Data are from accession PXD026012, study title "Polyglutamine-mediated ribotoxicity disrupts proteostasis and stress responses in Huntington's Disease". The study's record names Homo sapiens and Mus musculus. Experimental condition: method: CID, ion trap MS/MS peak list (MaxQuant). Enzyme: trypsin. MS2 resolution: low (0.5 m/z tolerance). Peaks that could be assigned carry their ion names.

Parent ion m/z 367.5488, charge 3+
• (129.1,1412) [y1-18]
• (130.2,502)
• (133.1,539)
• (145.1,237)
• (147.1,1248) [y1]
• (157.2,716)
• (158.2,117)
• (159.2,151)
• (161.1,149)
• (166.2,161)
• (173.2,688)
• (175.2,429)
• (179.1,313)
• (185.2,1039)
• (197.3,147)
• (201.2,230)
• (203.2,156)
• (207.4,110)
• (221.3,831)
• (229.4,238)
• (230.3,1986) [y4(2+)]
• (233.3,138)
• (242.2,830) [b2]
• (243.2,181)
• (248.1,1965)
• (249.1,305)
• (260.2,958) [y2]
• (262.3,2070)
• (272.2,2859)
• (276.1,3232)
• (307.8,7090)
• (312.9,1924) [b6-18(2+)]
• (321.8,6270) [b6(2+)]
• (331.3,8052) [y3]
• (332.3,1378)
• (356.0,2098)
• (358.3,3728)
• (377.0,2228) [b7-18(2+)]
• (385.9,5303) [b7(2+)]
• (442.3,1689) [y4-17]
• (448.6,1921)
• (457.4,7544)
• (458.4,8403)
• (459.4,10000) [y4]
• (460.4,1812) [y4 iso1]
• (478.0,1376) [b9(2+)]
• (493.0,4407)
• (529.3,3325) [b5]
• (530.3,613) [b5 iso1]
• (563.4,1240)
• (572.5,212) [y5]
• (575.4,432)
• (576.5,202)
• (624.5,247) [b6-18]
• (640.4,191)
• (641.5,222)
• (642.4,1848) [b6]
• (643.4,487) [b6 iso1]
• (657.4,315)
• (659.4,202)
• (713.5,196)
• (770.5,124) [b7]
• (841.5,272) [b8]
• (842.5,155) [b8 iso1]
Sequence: LKGDDLQAIK
Estimated probability: 90%
Chemical formula: C48H85N13O16; Bonds covered: 6 of 9; Observed mass: 1099.625 Da; Order taken from the database: L1-K2, G3-D5